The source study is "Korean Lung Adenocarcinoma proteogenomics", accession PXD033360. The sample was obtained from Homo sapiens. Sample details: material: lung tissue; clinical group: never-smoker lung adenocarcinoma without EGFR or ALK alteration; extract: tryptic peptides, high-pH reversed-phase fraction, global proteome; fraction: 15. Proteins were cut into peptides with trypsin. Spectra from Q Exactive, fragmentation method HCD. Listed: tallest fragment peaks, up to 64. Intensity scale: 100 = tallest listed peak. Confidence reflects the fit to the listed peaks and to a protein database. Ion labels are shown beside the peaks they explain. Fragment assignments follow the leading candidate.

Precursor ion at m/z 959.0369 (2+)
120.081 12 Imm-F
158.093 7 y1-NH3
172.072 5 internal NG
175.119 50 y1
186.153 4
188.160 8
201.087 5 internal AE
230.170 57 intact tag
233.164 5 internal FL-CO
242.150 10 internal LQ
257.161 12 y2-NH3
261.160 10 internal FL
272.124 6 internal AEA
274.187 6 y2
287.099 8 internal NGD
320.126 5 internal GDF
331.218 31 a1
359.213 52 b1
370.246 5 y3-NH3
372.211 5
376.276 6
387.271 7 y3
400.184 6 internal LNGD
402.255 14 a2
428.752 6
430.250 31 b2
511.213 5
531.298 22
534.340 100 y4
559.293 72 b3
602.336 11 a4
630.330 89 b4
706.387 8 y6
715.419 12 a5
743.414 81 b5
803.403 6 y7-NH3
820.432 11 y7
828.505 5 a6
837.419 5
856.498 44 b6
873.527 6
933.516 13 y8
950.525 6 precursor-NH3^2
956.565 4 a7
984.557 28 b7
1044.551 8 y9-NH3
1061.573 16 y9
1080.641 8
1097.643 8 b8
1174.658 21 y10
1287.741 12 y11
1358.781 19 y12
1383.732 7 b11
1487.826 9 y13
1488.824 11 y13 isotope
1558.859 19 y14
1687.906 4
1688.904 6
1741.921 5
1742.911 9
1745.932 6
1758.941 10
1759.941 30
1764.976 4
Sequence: (+229.16)-EAEALLQLNGDFLVR (99%)
Mods: a TMT 6/10/11-plex tag on the N-terminus; Calculated monoisotopic mass: 1916.0570 Da; Mass error: +1.2 ppm; Share of listed intensity explained: 87%